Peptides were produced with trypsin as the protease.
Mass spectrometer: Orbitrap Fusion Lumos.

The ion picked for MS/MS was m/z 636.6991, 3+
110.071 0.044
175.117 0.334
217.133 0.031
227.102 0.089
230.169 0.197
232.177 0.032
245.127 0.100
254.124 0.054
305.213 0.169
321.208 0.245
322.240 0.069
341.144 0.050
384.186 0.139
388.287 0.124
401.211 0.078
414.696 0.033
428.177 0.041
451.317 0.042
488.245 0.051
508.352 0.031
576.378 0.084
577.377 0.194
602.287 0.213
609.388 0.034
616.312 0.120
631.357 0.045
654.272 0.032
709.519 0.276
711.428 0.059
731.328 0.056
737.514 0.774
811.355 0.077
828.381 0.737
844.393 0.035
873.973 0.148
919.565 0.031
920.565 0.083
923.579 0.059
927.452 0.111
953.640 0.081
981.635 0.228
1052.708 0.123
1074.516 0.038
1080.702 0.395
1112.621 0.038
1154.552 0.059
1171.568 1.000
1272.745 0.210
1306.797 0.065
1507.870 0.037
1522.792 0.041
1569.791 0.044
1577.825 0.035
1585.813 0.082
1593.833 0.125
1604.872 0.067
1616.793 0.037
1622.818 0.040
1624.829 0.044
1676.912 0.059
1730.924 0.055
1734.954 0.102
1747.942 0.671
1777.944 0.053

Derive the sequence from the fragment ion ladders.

The uncharged mass of the precursor at m/z 636.6991 (3+) is 1907.075 Da.

The y ions, taken from the C-terminus, build up from water plus a proton (19.018):
y1 175.117: +156.099 = R
y3 401.211: +226.094 = possibly E + P
y4 488.245: +87.034 = S
y5 602.287: +114.042 = N
y6 731.328: +129.041 = E
y7 828.381: +97.053 = P
y8 927.452: +99.071 = V
y9 1074.516: +147.064 = F
y10 1171.568: +97.052 = P
Step from the final y ion to the whole peptide (MH+): 736.51 = K(+304.21) with the terminal +304.21

b ions, from the N-terminus, starting at a proton (1.007):
b1 737.514: +736.507 = K(+304.21) with the terminal +304.21
b3 981.635: +244.121 = possibly F + P, or L/I + M
b4 1080.702: +99.067 = V
b6 1306.797: +226.095 = possibly E + P
b8 1507.870: +201.073 = possibly N + S
Last b ion to whole peptide (MH+, less water): 382.20 = a stretch of undetermined residues

That gives [TMTpro]-K[TMTpro]PFVPENS(226.094 Da)R; these steps do not settle the rest.

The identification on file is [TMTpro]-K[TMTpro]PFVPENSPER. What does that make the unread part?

PE accounts for the 226.094 gap (calc. 226.095).
Whole peptide: calculated 1907.076 Da, measured 1907.075.

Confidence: confident
Ion assignments: y10 at 1171.568 | b1 at 737.514 | y7 at 828.381 | b4 at 1080.702 | y1 at 175.117 | a1 at 709.519 | b3 at 981.635 | y5 at 602.287 | tag ion at 305.213 | y3-NH3 at 384.186 | a4 at 1052.708 | y8 at 927.452 | internal PF at 245.127 | internal PE at 227.102 | a3 at 953.640 | y3 at 401.211 | y7-NH3 at 811.355 | b6 at 1306.797 | y10-NH3 at 1154.552 | y6 at 731.328 | y4 at 488.245 | internal PEN at 341.144 | internal PENS at 428.177 | y9 at 1074.516 | b8 at 1507.870 | y7++ at 414.696 | internal PENSPE at 654.272 | internal PF-CO at 217.133